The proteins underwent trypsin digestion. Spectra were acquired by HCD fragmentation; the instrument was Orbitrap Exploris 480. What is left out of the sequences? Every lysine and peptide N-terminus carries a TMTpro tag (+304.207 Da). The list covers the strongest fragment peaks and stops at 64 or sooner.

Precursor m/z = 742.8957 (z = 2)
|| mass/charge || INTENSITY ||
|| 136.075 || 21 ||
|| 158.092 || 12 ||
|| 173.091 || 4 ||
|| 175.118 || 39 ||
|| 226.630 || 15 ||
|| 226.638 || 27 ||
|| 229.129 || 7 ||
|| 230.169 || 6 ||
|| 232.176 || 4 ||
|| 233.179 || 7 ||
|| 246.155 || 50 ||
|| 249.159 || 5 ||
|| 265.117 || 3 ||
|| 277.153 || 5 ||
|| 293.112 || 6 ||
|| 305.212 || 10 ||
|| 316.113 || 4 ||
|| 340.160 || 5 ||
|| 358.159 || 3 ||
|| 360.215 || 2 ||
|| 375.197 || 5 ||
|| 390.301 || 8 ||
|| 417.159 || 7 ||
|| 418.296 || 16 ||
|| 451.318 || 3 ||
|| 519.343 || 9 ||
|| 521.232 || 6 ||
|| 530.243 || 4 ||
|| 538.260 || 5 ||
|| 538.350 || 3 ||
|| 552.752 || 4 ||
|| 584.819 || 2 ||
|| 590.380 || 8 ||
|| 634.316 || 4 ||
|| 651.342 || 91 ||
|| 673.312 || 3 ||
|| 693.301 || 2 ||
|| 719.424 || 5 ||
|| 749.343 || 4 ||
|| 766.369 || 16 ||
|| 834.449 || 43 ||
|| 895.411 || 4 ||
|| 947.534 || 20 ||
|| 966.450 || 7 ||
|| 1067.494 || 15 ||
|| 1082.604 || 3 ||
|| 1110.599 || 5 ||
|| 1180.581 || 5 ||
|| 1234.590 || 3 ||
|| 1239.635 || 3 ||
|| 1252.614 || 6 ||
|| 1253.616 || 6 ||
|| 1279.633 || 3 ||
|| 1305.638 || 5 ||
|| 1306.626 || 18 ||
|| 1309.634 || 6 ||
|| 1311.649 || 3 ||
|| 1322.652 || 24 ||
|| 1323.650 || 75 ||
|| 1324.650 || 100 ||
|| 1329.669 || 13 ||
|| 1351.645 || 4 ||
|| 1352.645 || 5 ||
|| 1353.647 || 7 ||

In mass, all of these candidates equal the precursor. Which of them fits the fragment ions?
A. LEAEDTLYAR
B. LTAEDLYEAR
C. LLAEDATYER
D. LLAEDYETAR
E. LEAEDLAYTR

B

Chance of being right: 0.99
Peak labels: 651.342: y(5), 246.155: y(2), 834.449: b(5), 175.118: y(1), 136.075: imm(Y), 947.534: b(6), 418.296: b(1), 766.369: y(6), 1067.494: y(9), 158.092: y(1)-NH3, 305.212: whole tag, 519.343: b(2), 390.301: a(1), 590.380: b(3), 417.159: internal-TAED, 229.129: y(2)-NH3, 966.450: y(8), 293.112: internal-YE, 521.232: y(4)-NH3, 538.260: y(4), 249.159: internal-LY-CO, 719.424: b(4), 1110.599: b(7), 277.153: internal-LY, 375.197: y(3), 173.091: internal-TA, 749.343: y(6)-NH3, 316.113: internal-AED, 895.411: y(7), 634.316: y(5)-NH3, 358.159: internal-EDL, 1082.604: a(7), 265.117: internal-YE-CO, 1239.635: b(8)